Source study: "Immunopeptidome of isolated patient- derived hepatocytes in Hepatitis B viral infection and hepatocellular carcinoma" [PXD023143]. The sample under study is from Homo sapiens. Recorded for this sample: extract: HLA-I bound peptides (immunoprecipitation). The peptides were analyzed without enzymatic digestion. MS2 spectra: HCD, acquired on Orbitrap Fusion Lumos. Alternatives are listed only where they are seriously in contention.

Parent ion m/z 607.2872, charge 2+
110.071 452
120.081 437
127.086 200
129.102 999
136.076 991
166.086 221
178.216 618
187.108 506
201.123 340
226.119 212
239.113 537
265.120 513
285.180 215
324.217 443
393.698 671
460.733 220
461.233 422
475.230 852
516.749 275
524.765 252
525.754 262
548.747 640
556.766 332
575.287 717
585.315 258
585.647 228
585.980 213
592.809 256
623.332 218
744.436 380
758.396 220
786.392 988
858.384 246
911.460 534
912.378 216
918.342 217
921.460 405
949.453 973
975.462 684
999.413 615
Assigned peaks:
ion	m/z
imm(H)	110.07
imm(Y)	136.08
y2-CH4SO	201.12
b2	239.11
y2	265.12
b6^2+	393.70
b7^2+	475.23
y8-CH4SO^2+	524.77
b8^2+	548.75
y8^2+	556.77
prec-CH4SO^2+	575.29
b5	623.33
a6	758.40
b6	786.39
y7-CH4SO	911.46
a7	921.46
b7	949.45
y7	975.46
Call: THDRIYYM(ox)V - toss-up; or THDRLYYM(ox)V - long shot
The I/L forms fit the peaks equally well.